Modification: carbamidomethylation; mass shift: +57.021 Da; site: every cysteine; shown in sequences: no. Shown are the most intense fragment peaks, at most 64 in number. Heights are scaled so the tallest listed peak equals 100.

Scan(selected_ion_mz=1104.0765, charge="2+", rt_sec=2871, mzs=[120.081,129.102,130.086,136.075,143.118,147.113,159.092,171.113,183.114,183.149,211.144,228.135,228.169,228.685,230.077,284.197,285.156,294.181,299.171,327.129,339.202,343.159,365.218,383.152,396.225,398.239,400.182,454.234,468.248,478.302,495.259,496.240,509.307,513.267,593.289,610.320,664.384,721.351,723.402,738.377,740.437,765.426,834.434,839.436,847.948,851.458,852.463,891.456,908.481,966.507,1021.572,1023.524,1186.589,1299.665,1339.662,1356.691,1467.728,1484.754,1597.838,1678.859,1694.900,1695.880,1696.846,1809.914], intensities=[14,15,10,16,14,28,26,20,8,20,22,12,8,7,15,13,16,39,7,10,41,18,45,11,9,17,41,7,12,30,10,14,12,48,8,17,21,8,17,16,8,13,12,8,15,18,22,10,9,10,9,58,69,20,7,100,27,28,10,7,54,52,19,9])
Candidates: unknown
Observed mass: 2206.138 Da

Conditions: Protein digestion was performed with trypsin. Measured on Q Exactive HF (HCD).